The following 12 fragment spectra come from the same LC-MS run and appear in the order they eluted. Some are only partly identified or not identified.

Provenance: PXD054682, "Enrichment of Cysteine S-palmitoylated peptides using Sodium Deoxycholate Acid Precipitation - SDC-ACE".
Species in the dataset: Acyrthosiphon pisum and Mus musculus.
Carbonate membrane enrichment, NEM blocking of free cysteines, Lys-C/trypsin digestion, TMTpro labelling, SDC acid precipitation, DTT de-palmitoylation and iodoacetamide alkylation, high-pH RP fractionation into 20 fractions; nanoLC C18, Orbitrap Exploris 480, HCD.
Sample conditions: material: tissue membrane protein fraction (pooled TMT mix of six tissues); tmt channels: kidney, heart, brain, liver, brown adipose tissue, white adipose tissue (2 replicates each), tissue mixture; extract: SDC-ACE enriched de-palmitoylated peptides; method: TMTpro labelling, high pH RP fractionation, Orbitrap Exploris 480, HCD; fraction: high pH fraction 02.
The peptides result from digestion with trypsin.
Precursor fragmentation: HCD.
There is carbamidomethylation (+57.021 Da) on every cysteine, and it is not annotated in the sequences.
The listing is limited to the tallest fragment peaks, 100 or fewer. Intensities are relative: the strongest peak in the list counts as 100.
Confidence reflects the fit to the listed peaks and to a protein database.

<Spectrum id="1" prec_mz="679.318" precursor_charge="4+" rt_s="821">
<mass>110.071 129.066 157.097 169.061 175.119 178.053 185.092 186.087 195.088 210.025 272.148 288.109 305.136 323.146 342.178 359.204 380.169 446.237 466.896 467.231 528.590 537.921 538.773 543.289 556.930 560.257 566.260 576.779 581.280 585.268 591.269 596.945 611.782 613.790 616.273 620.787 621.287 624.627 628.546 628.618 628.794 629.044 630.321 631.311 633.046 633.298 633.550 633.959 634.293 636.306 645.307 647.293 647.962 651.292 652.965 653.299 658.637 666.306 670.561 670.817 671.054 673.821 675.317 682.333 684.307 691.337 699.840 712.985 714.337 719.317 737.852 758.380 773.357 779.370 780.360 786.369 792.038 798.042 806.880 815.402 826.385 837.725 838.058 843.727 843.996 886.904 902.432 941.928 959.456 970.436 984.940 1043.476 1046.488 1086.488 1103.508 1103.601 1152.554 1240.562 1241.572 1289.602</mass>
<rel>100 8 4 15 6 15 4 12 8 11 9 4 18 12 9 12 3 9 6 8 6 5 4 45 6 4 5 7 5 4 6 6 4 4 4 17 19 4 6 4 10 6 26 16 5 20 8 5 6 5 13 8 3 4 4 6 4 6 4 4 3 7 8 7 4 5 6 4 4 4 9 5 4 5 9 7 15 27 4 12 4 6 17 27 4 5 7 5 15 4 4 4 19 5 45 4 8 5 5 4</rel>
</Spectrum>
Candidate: unknown

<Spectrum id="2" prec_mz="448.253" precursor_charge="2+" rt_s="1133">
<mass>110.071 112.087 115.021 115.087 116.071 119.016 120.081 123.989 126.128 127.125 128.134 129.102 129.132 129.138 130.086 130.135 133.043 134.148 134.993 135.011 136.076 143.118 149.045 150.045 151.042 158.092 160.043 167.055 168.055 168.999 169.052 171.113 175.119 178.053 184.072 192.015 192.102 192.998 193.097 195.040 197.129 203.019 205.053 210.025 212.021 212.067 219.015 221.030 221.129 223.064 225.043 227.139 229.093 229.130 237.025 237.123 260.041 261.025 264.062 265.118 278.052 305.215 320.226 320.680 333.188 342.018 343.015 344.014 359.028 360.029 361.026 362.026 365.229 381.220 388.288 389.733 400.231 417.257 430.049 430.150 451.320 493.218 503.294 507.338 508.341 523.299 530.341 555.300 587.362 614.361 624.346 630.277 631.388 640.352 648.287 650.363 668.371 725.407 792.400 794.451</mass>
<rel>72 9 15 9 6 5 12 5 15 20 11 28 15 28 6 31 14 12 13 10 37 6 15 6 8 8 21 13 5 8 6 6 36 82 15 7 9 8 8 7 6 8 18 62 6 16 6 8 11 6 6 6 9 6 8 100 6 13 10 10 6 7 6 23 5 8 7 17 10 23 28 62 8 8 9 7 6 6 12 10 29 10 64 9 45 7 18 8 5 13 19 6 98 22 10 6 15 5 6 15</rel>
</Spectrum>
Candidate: TYTIRNK (0.70); else another sequence or form (0.30)
Assigned peaks: 237.123 a2 | 631.388 y5 | 136.076 Imm-Y | 129.102 y1-H2O | 530.341 y4 | 794.451 y6 | 614.361 y5-NH3 | 265.118 b2 | 112.087 Imm-R-NH3 | 130.086 y1-NH3 | 417.257 y3 | 400.231 y3-NH3

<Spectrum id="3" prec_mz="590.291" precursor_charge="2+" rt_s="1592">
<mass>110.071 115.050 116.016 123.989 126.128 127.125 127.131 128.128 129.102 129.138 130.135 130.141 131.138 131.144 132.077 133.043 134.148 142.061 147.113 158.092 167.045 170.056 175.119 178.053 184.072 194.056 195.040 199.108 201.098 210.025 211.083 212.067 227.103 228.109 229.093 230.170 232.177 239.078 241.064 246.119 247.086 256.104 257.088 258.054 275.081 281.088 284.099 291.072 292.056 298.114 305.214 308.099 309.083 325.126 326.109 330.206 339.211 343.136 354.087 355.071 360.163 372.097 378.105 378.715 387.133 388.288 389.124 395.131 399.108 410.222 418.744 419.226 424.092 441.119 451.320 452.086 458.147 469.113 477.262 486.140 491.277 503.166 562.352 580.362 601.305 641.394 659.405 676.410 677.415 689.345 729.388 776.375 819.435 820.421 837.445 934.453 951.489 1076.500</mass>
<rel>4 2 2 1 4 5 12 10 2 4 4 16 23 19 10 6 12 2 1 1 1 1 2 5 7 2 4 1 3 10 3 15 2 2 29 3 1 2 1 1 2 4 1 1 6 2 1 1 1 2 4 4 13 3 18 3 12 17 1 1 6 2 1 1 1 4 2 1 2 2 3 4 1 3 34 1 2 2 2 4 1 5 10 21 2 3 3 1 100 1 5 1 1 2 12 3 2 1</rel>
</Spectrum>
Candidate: not identified

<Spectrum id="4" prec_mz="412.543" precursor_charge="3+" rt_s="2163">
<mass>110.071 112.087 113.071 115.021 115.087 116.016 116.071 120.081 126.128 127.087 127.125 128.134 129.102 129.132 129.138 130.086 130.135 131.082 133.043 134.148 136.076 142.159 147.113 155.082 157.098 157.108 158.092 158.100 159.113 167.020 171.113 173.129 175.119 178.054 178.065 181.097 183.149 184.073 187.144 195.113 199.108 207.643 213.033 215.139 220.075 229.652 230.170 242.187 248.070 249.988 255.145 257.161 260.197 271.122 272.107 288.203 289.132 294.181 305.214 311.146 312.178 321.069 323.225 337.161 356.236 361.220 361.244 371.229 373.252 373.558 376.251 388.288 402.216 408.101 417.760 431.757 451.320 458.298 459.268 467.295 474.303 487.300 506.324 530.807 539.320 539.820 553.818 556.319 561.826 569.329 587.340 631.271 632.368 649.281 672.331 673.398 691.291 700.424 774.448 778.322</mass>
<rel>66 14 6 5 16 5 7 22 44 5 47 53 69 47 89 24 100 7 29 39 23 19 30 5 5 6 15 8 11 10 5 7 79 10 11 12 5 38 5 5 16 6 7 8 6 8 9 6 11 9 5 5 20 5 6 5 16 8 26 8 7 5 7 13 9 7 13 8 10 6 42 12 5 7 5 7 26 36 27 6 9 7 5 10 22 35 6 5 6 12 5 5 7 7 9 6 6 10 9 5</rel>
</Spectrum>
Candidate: SCCKLEPTLK (0.90)
Assigned peaks: 129.102 y1-H2O | 458.298 y4 | 147.113 y1 | 133.043 Imm-C(cam) | 130.086 y1-NH3 | 260.197 y2 | 361.244 y3 | 569.329 y5-H2O | 248.070 b2 | 700.424 y6 | 229.652 y4++ | 408.101 b3 | 649.281 b5 | 220.075 a2 | 242.187 y2-H2O | 587.340 y5 | 631.271 b5-H2O | 778.322 b6

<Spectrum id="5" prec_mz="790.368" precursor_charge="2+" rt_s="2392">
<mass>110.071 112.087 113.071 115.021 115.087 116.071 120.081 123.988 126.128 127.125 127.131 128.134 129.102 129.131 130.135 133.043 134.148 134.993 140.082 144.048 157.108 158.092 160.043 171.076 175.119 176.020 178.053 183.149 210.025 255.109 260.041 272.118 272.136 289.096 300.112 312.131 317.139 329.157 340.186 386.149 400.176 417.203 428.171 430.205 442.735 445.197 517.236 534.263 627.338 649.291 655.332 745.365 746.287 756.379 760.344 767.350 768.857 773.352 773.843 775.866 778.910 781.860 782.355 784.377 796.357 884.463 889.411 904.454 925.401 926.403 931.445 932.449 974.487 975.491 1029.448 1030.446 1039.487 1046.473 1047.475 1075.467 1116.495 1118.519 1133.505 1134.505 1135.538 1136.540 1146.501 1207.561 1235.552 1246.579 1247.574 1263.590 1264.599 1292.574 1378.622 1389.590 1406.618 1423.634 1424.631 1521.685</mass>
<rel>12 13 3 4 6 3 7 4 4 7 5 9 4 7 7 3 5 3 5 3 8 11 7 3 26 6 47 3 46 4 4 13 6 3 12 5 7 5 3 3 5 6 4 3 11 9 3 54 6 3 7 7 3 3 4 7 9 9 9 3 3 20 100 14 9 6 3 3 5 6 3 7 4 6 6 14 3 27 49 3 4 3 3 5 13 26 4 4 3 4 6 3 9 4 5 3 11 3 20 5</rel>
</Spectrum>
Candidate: RCQPIEFDSTGNR (0.99)
Assigned peaks: 534.263 y5 | 1046.473 b8 | 175.119 y1 | 781.860 precursor-NH3++ | 784.377 b6 | 112.087 Imm-R-NH3 | 1135.538 y10 | 300.112 b2-NH3 | 158.092 y1-NH3 | 445.197 b3 | 796.357 y7 | 157.108 y1-H2O | 655.332 b5 | 767.350 b6-NH3 | 120.081 Imm-F | 317.139 b2 | 627.338 a5 | 1029.448 b8-NH3 | 417.203 a3 | 272.136 y2-NH3 | 926.403 y8 13C | 925.401 y8 | 329.157 y3-NH3 | 428.171 b3-NH3 | 1246.579 y11-NH3 | 1133.505 b9 | 931.445 b7 | 133.043 Imm-C(cam) | 756.379 a6 | 340.186 int(PIE) | 1263.590 y11 | 649.291 y6 | 517.236 y5-NH3 | 1118.519 y10-NH3 | 386.149 int(CQP) | 1423.634 y12 | 430.205 y4-NH3

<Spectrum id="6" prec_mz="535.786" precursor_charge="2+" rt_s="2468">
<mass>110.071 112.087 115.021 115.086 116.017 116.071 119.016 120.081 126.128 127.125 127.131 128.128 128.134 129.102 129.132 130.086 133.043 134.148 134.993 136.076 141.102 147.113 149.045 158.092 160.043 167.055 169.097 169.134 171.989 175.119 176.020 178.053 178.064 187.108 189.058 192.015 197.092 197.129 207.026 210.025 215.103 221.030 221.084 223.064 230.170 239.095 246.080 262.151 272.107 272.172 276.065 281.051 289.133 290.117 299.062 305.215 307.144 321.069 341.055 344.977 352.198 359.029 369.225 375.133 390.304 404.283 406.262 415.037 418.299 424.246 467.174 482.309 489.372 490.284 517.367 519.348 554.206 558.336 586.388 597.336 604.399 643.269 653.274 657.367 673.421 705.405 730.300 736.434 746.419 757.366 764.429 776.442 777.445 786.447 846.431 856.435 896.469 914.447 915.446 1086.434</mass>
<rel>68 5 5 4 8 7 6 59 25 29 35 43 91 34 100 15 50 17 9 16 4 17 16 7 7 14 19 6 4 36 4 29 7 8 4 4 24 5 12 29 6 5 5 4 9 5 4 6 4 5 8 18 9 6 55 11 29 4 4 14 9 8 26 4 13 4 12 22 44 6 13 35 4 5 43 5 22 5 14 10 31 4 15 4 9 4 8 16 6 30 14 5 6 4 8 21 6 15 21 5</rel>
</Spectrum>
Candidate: unknown

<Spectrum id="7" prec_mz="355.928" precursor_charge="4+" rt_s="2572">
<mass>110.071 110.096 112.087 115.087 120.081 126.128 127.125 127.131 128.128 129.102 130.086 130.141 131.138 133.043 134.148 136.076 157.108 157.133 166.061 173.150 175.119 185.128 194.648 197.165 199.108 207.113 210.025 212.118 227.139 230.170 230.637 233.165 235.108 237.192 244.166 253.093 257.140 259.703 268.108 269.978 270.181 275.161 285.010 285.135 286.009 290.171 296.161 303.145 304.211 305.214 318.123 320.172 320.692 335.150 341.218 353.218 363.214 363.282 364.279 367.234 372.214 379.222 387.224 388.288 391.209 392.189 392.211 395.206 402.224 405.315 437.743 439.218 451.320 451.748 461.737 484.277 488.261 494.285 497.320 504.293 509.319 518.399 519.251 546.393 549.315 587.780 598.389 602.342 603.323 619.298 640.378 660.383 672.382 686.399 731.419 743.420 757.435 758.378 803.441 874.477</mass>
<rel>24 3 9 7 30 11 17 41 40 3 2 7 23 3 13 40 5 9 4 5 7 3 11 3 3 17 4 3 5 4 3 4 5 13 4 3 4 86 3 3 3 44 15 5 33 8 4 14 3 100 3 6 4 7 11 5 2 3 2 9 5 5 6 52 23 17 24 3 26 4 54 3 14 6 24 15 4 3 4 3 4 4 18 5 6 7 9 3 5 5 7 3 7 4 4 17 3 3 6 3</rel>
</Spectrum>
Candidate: VFHDFRNGLCR (0.90)
Assigned peaks: 120.081 Imm-F | 461.737 y7++ | 110.071 Imm-H | 519.251 y8++ | 392.189 y9+++ | 112.087 Imm-R-NH3 | 587.780 y9++ | 335.150 y2 | 175.119 y1 | 157.108 y1-H2O | 619.298 y5 | 758.378 y6-NH3 | 318.123 y2-NH3 | 133.043 Imm-C(cam)

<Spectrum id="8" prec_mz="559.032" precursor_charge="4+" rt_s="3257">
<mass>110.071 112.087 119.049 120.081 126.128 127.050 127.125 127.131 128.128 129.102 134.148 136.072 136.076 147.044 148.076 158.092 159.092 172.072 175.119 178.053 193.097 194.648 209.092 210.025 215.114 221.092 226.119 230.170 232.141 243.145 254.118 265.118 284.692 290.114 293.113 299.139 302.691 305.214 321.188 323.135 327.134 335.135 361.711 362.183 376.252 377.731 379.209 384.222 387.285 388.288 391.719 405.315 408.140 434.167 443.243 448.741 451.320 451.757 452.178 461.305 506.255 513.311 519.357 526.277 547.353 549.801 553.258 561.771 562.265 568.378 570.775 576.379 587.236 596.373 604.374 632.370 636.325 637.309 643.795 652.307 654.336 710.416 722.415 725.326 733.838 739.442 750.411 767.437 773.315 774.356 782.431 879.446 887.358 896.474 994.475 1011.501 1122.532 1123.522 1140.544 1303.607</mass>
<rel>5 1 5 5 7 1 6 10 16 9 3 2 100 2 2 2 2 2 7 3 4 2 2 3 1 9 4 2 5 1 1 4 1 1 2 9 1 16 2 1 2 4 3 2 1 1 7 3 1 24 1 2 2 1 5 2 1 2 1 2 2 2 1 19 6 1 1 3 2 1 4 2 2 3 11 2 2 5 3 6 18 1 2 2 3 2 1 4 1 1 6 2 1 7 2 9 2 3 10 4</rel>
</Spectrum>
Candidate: unassigned

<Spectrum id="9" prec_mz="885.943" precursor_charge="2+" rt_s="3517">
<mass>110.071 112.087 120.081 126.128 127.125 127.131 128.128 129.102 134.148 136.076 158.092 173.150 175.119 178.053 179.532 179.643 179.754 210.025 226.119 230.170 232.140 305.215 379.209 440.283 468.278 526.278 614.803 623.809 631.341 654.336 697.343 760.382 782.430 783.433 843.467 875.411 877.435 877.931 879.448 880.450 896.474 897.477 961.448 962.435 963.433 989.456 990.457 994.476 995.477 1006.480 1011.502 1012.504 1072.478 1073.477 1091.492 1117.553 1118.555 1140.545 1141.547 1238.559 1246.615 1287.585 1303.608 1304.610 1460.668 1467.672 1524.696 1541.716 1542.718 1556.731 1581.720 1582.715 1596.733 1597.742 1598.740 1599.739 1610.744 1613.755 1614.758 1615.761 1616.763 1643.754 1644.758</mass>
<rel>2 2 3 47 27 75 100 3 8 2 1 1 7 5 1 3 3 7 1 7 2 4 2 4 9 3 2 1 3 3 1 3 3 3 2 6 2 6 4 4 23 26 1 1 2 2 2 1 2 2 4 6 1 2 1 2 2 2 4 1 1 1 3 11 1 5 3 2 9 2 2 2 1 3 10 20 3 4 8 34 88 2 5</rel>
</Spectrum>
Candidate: no peptide assigned

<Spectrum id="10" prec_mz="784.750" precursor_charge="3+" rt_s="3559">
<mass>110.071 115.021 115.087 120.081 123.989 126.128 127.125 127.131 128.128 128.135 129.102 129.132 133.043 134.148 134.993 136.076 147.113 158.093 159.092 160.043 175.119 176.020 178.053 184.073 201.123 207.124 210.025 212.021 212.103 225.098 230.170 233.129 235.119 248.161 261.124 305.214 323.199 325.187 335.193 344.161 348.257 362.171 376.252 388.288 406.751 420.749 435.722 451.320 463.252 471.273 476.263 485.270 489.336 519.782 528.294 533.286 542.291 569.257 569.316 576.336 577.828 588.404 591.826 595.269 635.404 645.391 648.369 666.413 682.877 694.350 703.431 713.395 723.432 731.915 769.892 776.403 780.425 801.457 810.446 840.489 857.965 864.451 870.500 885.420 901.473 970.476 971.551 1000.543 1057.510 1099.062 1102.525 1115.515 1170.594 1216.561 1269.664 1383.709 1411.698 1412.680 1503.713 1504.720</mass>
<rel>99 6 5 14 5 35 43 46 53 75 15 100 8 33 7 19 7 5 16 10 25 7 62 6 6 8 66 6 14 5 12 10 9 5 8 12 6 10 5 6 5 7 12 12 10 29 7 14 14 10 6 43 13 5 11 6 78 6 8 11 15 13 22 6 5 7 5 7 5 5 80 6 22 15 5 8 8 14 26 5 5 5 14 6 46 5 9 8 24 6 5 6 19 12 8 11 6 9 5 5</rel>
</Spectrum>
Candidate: unknown

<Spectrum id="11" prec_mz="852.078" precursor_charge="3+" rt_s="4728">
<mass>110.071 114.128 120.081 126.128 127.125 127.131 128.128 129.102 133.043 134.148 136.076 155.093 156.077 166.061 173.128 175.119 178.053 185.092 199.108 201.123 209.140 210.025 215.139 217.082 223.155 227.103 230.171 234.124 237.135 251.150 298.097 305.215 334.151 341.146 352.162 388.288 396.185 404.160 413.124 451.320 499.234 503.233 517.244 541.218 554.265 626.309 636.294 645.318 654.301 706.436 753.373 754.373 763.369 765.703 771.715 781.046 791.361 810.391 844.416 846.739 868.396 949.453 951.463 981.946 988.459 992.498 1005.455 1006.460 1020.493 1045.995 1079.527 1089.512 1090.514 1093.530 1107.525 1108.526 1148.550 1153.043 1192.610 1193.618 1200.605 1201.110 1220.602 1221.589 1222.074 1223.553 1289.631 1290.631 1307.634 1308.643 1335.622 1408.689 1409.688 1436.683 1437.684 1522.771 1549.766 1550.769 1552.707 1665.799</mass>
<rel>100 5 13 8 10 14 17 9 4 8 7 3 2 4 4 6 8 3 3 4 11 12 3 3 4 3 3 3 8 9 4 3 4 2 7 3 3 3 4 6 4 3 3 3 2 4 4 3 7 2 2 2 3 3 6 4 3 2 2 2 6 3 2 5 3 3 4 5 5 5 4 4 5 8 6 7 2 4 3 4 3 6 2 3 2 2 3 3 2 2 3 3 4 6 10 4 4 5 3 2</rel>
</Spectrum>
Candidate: none found

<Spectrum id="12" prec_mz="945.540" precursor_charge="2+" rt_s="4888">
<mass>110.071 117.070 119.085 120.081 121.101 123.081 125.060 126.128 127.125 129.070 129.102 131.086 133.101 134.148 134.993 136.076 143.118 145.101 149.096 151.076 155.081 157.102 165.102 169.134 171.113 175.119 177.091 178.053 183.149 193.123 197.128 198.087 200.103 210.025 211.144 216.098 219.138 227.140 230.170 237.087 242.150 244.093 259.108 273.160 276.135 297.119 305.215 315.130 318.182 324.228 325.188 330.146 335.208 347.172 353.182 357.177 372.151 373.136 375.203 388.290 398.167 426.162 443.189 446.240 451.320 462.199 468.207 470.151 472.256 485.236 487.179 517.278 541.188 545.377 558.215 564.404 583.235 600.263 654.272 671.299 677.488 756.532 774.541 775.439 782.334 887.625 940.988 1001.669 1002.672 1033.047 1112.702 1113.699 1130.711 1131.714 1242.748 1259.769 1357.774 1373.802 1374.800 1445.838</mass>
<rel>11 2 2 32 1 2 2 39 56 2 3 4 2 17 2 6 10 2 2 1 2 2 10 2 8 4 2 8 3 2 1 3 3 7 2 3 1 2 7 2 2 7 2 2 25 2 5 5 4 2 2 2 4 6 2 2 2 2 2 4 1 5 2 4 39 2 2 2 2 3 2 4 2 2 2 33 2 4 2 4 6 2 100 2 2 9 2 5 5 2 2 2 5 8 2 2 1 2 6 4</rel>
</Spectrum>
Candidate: none found